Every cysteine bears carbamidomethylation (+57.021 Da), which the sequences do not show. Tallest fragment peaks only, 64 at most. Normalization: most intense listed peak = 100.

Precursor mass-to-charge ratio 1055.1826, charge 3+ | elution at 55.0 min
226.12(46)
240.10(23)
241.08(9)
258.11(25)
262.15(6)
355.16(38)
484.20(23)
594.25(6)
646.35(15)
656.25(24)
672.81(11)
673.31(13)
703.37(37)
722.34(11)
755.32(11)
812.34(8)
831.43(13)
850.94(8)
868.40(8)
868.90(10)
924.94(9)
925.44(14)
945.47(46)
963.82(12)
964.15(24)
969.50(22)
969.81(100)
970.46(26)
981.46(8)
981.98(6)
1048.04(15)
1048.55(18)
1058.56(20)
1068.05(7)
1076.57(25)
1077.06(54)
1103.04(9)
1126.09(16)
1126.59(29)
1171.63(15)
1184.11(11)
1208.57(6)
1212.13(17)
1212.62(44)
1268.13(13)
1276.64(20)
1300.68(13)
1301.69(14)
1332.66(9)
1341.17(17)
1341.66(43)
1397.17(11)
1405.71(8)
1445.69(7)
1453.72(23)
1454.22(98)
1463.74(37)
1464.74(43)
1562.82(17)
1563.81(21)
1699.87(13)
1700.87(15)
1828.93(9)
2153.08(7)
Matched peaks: {"262.15": "y2 +SR", "646.35": "y6", "703.37": "y7 +G", "831.43": "y8 +Q", "945.47": "y9 +N", "1058.56": "y10 +I", "1171.63": "y11 +L", "1300.68": "y12 +E", "1463.74": "y13 +Y", "1562.82": "y14 +V", "1699.87": "y15 +H", "1048.04": "y19++", "1076.57": "y20++ +G", "1126.09": "y21++ +V", "1212.13": "y23++ +GD", "1276.64": "y24++ +E", "1341.17": "y25++ +E", "1453.72": "y27++ +PQ", "258.11": "b2 +EQ", "355.16": "b3 +P", "1068.05": "y20-NH3++", "1268.13": "y24-NH3++", "1332.66": "y25-NH3++", "240.10": "b2-H2O", "241.08": "b2-NH3", "594.25": "b5-H2O", "226.12": "int GPA", "484.20": "int PQEE", "656.25": "int PQEEGD", "1126.59": "y21++ M+1", "1301.69": "y12 M+1", "1341.66": "y25++ M+1", "1464.74": "y13 M+1", "1563.81": "y14 M+1", "1700.87": "y15 M+1"}
Peptide candidates:
1. EQPQEEGDVGPAVQHVYELINQGPSSISR (prob. 0.99)
Mods: none | Calculated mass: 3162.5218 Da | Precursor mass error: +1.3 ppm | Share of listed intensity explained: 56% | Cleavages seen: 19 of 28 | Order not fixed by the main ion series: E1-Q2, G7-D8, P11-Q14, P24-I27, S28-R29

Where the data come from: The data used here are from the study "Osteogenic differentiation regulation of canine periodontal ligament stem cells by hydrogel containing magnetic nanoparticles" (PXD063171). Species sampled: Canis lupus lupus. Recorded for this sample: material: periodontal ligament stem cells. Proteolysis was carried out with trypsin. MS used: Q Exactive.